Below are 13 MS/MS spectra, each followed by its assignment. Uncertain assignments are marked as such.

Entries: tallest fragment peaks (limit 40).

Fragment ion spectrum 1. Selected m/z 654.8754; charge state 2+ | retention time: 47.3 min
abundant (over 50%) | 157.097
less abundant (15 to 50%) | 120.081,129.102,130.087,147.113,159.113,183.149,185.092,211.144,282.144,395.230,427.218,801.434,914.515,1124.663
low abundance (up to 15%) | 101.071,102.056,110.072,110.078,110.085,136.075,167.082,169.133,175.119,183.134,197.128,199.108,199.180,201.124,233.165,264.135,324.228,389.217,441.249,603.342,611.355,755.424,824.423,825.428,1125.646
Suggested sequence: SPPILPTLDS(fo)LK
Est. probability: 0.80
Lower-ranked matches: SPPILPT(fo)LDSLK, probability 0.05
These differ only in where the modification sits.
Precursor neutral mass: 1307.736 Da
Interpreted peaks for the first candidate: 147.113 y1 | 603.342 y5 | 801.434 y7 | 914.515 y8 | 1124.663 y10 | 611.355 y11^2 | 185.092 b2 | 282.144 b3 | 395.230 b4 | 129.102 y1-18 | 130.087 y1-17 | 167.082 b2-18 | 264.135 b3-18 | 157.097 a2 | 183.149 PI-28 internal | 199.108 PT internal | 211.144 PI internal | 324.228 PIL internal | 427.218 PTLD internal

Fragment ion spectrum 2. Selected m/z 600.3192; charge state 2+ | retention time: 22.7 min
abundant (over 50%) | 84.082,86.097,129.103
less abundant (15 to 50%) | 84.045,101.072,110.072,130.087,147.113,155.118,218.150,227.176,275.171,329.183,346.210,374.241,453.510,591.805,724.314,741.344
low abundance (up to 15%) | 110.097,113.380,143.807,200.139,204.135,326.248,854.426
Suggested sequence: (+26)-KAEEDAALQAK
Est. probability: 0.45
Precursor neutral mass: 1198.624 Da
Interpreted peaks: 147.113 y1 | 218.150 y2 | 346.210 y3 | 155.118 b1 | 741.344 b7 | 854.426 b8 | 129.103 y1-18 | 130.087 y1-17 | 200.139 y2-18 | 329.183 y3-17 | 724.314 b7-17 | 591.805 p-17^2 | 84.045 imm(E-18) | 84.082 imm(K-17) | 86.097 imm(L/I) | 101.072 imm(Q)

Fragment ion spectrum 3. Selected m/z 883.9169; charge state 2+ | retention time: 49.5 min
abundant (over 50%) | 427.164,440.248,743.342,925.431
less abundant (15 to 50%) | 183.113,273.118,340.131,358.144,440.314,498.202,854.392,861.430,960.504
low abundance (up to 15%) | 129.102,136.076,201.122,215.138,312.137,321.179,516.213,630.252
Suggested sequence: C(pyrocam)TLSANLVASGELM(ox)SSK
Est. probability: 0.40
Precursor neutral mass: 1765.819 Da
Interpreted peaks: 321.179 y3 | 854.392 y8 | 925.431 y9 | 358.144 b3 | 516.213 b5 | 630.252 b6 | 743.342 b7 | 129.102 y1-18 | 861.430 y9-64 | 960.504 y10-64 | 340.131 b3-18 | 427.164 b4-18 | 498.202 b5-18 | 183.113 LS-18 internal | 201.122 LS internal | 215.138 TL internal | 273.118 SAN internal

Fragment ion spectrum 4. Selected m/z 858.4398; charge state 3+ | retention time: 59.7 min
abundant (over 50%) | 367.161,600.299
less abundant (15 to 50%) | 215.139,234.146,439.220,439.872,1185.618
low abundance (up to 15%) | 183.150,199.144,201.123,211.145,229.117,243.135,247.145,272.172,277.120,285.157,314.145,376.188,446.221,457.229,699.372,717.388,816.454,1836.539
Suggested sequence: ELVDIFVVGQQC(cam)PLFEVPGPN(deam)SK
Est. probability: 0.90
Monoisotopic mass: 2572.2883 Da
Precursor mass error: +3.6 ppm
Bonds covered: 9 of 22
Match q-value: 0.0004
Precursor neutral mass: 2572.298 Da
Residues the ladder does not order: E1-L2, V3-D4, I5-F6, V8-C12, P13-E16, P18-G19, P20-N21, S22-K23
Interpreted peaks: 234.146 y2 | 446.221 y4 | 600.299 y6 | 699.372 y7 | 1185.618 y11 | 243.135 b2 | 457.229 b4 | 717.388 b6 | 816.454 b7 | 439.220 b4-18 | 215.139 a2 | 183.150 PL-28 internal | 199.144 VV internal | 201.123 DI-28 internal | 211.145 PL internal | 229.117 DI internal | 247.145 FV internal | 277.120 FE internal | 285.157 VGQ internal | 314.145 GQQ internal | 367.161 PGPN(deam) internal | 376.188 DIF internal

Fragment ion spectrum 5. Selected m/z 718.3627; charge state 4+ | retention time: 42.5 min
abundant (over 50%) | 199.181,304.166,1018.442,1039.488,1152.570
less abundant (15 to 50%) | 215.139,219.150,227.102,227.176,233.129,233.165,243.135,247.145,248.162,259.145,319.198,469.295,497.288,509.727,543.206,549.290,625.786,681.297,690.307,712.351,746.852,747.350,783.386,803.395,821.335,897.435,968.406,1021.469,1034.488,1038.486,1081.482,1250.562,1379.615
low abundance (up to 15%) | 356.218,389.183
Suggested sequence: FVIHPESNN(deam)LIIIETDHNAYTEATK
Est. probability: 0.50
Lower-ranked matches: FVIHPESN(deam)NLIIIETDHNAYTEATK, probability 0.45
These differ only in where the modification sits.
Precursor neutral mass: 2869.422 Da
Interpreted peaks for the first candidate: 248.162 y2 | 319.198 y3 | 549.290 y5 | 712.351 y6 | 783.386 y7 | 897.435 y8 | 1034.488 y9 | 1250.562 y11 | 625.786 y11^2 | 1379.615 y12 | 690.307 y12^2 | 746.852 y13^2 | 803.395 y14^2 | 247.145 b2 | 497.288 b4 | 1039.488 b9 | 1152.570 b10 | 681.297 y12-18^2 | 1021.469 b9-18 | 219.150 a2 | 469.295 a4 | 199.181 LI-28 internal | 215.139 IE-28 internal | 227.102 PE internal | 227.176 LI internal | 243.135 IE internal | 356.218 IIE internal | 543.206 PESNN(deam) internal | 747.350 y13^2 13C

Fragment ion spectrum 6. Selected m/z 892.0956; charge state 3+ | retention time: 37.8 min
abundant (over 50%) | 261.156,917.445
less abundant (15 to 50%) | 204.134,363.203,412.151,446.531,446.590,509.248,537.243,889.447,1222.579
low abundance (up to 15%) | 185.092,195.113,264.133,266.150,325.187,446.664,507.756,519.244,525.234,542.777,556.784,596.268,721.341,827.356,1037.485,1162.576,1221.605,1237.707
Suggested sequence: GGPTSHPSPVPPPASSPSPLSGSALC(triox)GGK
Est. probability: 0.40
Precursor neutral mass: 2673.265 Da
Interpreted peaks: 204.134 y2 | 261.156 y3 | 412.151 y4 | 525.234 y5 | 596.268 y6 | 827.356 y9 | 1037.485 y11 | 519.244 y11^2 | 537.243 b6 | 721.341 b8 | 917.445 b10 | 507.756 b11^2 | 509.248 a6 | 889.447 a10 | 185.092 PS internal | 195.113 PP internal | 266.150 PPA internal | 363.203 PPPA internal

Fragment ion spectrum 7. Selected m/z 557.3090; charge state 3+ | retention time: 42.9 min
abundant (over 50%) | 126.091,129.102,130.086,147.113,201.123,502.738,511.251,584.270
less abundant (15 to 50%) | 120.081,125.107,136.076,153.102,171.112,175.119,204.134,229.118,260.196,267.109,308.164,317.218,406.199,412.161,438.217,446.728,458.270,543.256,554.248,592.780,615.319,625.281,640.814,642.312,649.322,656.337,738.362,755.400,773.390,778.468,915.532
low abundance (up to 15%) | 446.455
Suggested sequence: (ac)-KADVDAIHEYLLLK
Est. probability: 0.85
Monoisotopic mass: 1668.9087 Da
Precursor mass error: -2.1 ppm
Bonds covered: 9 of 13
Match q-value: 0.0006
Precursor neutral mass: 1668.905 Da
Residues the ladder does not order: A2-A6
Interpreted peaks: 147.113 y1 | 260.196 y2 | 778.468 y6 | 915.532 y7 | 458.270 y7^2 | 171.112 b1 | 642.312 b6 | 755.400 b7 | 446.728 b8^2 | 511.251 b9^2 | 592.780 b10^2 | 649.322 b11^2 | 129.102 y1-18 | 130.086 y1-17 | 554.248 b5-17 | 625.281 b6-17 | 738.362 b7-17 | 438.217 b8-17^2 | 502.738 b9-17^2 | 584.270 b10-17^2 | 640.814 b11-17^2 | 267.109 HE internal | 406.199 EYL internal | 543.256 IHEY internal | 136.076 imm(Y)

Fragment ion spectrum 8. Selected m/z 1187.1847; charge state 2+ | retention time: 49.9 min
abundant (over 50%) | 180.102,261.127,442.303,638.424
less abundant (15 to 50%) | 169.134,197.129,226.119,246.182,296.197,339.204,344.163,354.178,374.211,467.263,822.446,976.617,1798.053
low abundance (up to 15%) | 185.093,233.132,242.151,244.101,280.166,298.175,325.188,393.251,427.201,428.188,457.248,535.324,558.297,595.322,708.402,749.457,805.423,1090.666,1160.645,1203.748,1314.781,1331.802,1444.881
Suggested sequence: IM(ox)LTTPQQIQLNPLQPVPVVK
Est. probability: 0.99
Monoisotopic mass: 2372.3501 Da
Precursor mass error: +2.0 ppm
Bonds covered: 11 of 20
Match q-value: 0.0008
Precursor neutral mass: 2372.355 Da
Residues the ladder does not order: I1-M2, P6-Q8, P13-Q15, P16-V17, P18-V19, V20-K21
Interpreted peaks: 246.182 y2 | 442.303 y4 | 638.424 y6 | 976.617 y9 | 1090.666 y10 | 1203.748 y11 | 1331.802 y12 | 1444.881 y13 | 1798.053 y16 | 261.127 b2 | 374.211 b3 | 749.457 y7-17 | 1314.781 y12-17 | 197.129 b2-64 | 457.248 b4-18 | 558.297 b5-18 | 233.132 a2 | 226.119 PQ internal | 242.151 QI internal | 296.197 VPV internal | 325.188 LNP internal | 339.204 PLQ internal | 354.178 PQQ internal | 393.251 PVPV internal | 467.263 PQQI internal | 535.324 PLQPV internal | 595.322 PQQIQ internal | 708.402 PQQIQL internal

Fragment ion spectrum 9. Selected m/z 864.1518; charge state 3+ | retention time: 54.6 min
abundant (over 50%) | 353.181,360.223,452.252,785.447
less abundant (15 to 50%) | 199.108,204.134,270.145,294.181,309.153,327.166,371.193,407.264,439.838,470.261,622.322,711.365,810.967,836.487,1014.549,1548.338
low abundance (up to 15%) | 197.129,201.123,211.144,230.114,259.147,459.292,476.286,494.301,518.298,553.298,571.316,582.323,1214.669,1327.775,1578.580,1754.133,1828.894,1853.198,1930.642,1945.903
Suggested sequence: (+26)-TAATVTSALQPPVLSLTQPTQVGVGK
Est. probability: 0.90
Monoisotopic mass: 2589.4378 Da
Precursor mass error: -1.6 ppm
Bonds covered: 14 of 25
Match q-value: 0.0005
Precursor neutral mass: 2589.434 Da
Residues the ladder does not order: T1-A2, S7-Q10, P11-V13, S15-L16, T17-Q18, P19-T20, G23-V24, G25-K26
Interpreted peaks: 204.134 y2 | 360.223 y4 | 459.292 y5 | 294.181 y6^2 | 785.447 y8 | 1014.549 y10 | 1214.669 y12 | 1327.775 y13 | 810.967 y16^2 | 199.108 b2 | 270.145 b3 | 371.193 b4 | 470.261 b5 | 571.316 b6 | 353.181 b4-18 | 452.252 b5-18 | 553.298 b6-18 | 711.365 b8-18 | 197.129 PV internal | 201.123 TV internal | 230.114 TQ internal | 309.153 TQP-18 internal | 327.166 TQP internal | 407.264 PPVL internal | 494.301 PPVLS internal | 582.323 PTQVGV internal

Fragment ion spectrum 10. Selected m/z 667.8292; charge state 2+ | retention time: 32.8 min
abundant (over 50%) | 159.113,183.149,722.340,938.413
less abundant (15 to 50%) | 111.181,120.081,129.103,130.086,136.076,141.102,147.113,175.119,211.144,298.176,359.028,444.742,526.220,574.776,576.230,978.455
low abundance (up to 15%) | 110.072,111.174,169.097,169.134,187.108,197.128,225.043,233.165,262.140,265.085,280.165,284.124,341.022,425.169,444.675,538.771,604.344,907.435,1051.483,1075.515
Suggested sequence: SVPLSEPVTM(diox)DK
Est. probability: 0.90
Monoisotopic mass: 1333.6435 Da
Precursor mass error: +0.2 ppm
Bonds covered: 7 of 11
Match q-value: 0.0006
Precursor neutral mass: 1333.644 Da
Residues the ladder does not order: S1-V2, P3-L4, S5-E6, P7-V8
Interpreted peaks: 147.113 y1 | 262.140 y2 | 425.169 y3 | 526.220 y4 | 722.340 y6 | 938.413 y8 | 574.776 y10^2 | 187.108 b2 | 129.103 y1-18 | 130.086 y1-17 | 169.097 b2-18 | 159.113 a2 | 280.165 PLS-18 internal | 298.176 PLS internal | 576.230 PVTM(diox)D internal

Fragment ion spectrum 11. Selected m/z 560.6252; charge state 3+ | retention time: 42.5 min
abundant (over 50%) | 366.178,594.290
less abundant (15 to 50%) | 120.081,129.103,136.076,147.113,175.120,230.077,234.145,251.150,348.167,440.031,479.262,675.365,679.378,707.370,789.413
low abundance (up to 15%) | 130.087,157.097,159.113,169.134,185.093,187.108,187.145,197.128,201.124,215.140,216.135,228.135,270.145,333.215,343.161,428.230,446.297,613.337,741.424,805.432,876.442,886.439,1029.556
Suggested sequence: DIHLDLPSNNN(deam)LVSK
Est. probability: 0.55
Lower-ranked matches: DIHLDLPSNN(deam)NLVSK, probability 0.40
These differ only in where the modification sits.
Precursor neutral mass: 1678.854 Da
Interpreted peaks for the first candidate: 147.113 y1 | 234.145 y2 | 333.215 y3 | 446.297 y4 | 675.365 y6 | 789.413 y7 | 876.442 y8 | 366.178 b3 | 479.262 b4 | 594.290 b5 | 707.370 b6 | 129.103 y1-18 | 130.087 y1-17 | 216.135 y2-18 | 215.140 y4-17^2 | 348.167 b3-18 | 201.124 a2 | 679.378 a6 | 157.097 PS-28 internal | 159.113 VS-28 internal | 185.093 PS internal | 187.108 VS internal | 230.077 NN(deam) internal | 251.150 IH internal | 343.161 NN(deam)L internal

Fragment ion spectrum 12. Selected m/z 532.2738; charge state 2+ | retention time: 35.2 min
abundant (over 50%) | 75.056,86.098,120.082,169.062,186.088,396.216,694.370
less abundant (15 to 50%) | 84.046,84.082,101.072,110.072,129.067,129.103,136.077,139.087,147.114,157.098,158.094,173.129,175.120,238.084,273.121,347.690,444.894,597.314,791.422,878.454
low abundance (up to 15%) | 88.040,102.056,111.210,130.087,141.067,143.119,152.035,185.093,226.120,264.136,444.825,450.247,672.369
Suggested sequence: GQSPPFQFR
Est. probability: 0.99
Monoisotopic mass: 1062.5247 Da
Precursor mass error: +7.9 ppm
Bonds covered: 6 of 8
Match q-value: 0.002
Precursor neutral mass: 1062.533 Da
Residues the ladder does not order: G1-Q2, Q7-F8
Interpreted peaks: 175.120 y1 | 450.247 y3 | 597.314 y4 | 694.370 y5 | 347.690 y5^2 | 791.422 y6 | 396.216 y6^2 | 878.454 y7 | 186.088 b2 | 273.121 b3 | 169.062 b2-17 | 158.094 a2 | 157.098 SP-28 internal | 185.093 SP internal | 84.046 imm(Q-17) | 101.072 imm(Q) | 120.082 imm(F)

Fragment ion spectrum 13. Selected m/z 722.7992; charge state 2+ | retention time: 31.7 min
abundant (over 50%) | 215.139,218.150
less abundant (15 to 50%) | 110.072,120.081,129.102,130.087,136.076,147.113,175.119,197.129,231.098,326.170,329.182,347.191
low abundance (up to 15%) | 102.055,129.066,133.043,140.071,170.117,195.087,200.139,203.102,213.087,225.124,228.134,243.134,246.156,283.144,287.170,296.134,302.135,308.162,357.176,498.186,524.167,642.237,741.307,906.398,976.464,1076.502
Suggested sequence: EITEAC(cam)VGSC(triox)EAK
Est. probability: 0.90
Monoisotopic mass: 1443.5858 Da
Precursor mass error: -1.3 ppm
Bonds covered: 7 of 12
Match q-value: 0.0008
Precursor neutral mass: 1443.584 Da
Residues the ladder does not order: E1-I2, T3-C6, G8-S9
Interpreted peaks: 147.113 y1 | 218.150 y2 | 347.191 y3 | 498.186 y4 | 642.237 y6 | 741.307 y7 | 243.134 b2 | 129.102 y1-18 | 130.087 y1-17 | 200.139 y2-18 | 329.182 y3-18 | 225.124 b2-18 | 326.170 b3-18 | 102.055 a1 | 215.139 a2 | 203.102 TE-28 internal | 213.087 TE-18 internal | 231.098 TE internal | 302.135 TEA internal | 133.043 imm(C(cam))

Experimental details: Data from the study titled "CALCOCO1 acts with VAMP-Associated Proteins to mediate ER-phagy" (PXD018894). Sample source (organism): Homo sapiens. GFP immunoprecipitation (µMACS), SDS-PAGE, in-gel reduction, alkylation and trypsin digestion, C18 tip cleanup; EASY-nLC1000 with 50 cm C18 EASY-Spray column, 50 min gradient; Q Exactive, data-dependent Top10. Recorded for this sample: strain: Flp-In T-REx HEK293; material: cell lysate; genotype: stable expression of EGFP-CALCOCO1; treatment: bait: EGFP-CALCOCO1; extract: GFP immunoprecipitate. Digestion of the proteins employed trypsin. Fragment spectra were generated by HCD and measured on Q Exactive.